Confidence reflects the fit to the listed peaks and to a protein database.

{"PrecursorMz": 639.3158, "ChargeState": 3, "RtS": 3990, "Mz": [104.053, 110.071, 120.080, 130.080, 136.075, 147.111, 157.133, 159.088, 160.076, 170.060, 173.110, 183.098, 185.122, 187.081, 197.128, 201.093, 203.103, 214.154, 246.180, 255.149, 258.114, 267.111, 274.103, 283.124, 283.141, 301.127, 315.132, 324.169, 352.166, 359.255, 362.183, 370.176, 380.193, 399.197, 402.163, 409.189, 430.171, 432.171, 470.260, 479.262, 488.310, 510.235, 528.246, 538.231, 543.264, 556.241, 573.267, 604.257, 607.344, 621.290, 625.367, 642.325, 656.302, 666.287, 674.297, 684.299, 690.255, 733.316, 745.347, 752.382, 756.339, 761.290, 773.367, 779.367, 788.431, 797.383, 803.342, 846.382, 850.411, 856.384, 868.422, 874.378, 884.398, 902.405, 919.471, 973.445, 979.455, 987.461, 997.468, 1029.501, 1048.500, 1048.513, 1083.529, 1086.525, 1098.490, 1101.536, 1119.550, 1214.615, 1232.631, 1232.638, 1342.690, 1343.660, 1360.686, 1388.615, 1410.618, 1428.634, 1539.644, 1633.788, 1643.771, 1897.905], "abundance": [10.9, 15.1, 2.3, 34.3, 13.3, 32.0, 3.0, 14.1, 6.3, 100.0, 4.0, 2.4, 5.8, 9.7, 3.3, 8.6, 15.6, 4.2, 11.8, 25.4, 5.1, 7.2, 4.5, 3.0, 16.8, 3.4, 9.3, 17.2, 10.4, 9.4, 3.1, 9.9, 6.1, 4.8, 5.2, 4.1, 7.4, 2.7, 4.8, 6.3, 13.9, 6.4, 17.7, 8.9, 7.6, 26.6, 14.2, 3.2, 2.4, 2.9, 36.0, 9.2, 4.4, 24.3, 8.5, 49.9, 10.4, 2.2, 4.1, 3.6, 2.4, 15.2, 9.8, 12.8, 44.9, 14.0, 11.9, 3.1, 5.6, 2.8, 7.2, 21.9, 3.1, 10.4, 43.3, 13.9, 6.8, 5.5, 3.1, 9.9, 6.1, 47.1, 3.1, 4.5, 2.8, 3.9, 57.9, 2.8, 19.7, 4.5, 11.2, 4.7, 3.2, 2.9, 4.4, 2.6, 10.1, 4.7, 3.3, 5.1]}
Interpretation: unknown

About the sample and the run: Digestion was done with trypsin.